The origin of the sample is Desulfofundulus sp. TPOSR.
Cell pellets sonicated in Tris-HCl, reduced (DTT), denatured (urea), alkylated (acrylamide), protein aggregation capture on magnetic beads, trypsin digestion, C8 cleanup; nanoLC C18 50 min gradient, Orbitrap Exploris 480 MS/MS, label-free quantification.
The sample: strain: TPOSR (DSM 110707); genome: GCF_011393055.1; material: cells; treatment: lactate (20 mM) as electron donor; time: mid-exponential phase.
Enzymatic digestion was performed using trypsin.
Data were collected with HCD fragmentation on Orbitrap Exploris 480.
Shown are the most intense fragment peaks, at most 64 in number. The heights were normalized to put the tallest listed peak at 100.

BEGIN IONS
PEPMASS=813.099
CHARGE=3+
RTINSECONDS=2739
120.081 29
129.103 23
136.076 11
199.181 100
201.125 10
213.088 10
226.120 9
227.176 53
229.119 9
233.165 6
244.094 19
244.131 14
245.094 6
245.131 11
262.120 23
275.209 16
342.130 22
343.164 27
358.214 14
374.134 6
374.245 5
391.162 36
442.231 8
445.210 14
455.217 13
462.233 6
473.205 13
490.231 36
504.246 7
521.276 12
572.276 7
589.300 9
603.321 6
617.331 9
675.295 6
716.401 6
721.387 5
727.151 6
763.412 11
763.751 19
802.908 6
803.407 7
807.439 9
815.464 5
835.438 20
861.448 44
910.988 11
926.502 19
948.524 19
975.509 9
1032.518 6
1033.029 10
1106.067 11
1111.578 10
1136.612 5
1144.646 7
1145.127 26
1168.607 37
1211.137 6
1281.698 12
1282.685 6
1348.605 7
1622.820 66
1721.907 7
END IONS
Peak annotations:
120.081 F immonium
129.103 y1-H2O
136.076 Y immonium
199.181 a2
201.125 int(TV)
213.088 int(PD)
227.176 b2
229.119 int(EV)
244.094 int(NE)
244.131 int(DK)
262.120 int(FN)
275.209 y2
342.130 int(PDE)
343.164 int(NEV)
374.245 b3
391.162 int(FNE)
442.231 int(NEVV)
455.217 int(PDEL)
490.231 int(FNEV)
504.246 y4-NH3
521.276 y4
603.321 y5-NH3
617.331 b5
716.401 b6
721.387 y6
802.908 y14-H2O++
803.407 y14-NH3++
815.464 b7
835.438 y7
861.448 y15++
910.988 y16++
948.524 y8
975.509 y17++
1032.518 y18++
1106.067 y19++
1111.578 y9
1168.607 y10
1281.698 y11
1622.820 y14
1721.907 y15
Peptide call: IIFNEVVPDELGYLNTVMDKK
Certainty: near certain
Bond coverage: 14 of 20
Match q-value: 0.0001
Residues the ladder does not order: P8-E10, T16-V17, M18-D19